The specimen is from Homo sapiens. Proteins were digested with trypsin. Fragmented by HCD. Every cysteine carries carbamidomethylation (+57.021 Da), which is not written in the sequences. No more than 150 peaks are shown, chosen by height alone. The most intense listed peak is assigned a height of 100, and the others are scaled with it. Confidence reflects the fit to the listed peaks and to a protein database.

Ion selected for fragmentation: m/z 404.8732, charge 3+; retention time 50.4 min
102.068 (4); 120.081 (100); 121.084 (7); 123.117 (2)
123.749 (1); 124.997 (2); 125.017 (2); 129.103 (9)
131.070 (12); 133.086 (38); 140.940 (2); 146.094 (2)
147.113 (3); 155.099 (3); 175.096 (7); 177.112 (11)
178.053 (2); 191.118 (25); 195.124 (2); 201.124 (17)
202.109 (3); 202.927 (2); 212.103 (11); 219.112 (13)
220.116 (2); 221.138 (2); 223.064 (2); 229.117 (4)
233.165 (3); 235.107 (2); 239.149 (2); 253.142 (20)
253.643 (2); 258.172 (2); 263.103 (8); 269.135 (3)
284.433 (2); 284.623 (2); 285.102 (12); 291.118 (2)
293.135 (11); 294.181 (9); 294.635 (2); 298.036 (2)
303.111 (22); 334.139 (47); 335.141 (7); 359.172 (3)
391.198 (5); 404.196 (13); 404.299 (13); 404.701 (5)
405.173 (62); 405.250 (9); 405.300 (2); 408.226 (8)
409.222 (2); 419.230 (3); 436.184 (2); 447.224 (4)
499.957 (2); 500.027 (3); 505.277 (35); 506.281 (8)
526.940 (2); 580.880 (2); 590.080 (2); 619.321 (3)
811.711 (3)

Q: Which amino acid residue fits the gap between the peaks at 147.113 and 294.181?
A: Peak-to-peak difference 147.068; matches phenylalanine (F), residue mass 147.068.

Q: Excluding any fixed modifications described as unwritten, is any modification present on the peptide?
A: Negative.

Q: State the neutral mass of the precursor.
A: Take the m/z, subtract 1.00728, multiply what remains by 3, and you get 1211.598 Da.

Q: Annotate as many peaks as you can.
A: 147.113 = y1 +K, 294.181 = y2 +F, 408.226 = y3 +N, 505.277 = y4 +P, 253.142 = y4²⁺, 619.321 = y5 +N, 219.112 = b2 +AF, 334.139 = b3 +D, 447.224 = b4 +L, 129.103 = y1-H2O, 391.198 = y3-NH3, 191.118 = a2, 419.230 = a4, 201.124 = internal DL-CO, 212.103 = internal NP, 229.117 = internal DL, 235.107 = internal FD-CO, 263.103 = internal FD, 359.172 = internal FNP, 120.081 = imm F, 121.084 = imm F isotope, 220.116 = b2 isotope, 253.643 = y4²⁺ isotope, 335.141 = b3 isotope, 506.281 = y4 isotope

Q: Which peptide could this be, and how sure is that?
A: AFDLFNPNFK, probability 0.99

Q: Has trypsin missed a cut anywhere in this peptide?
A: Zero missed sites.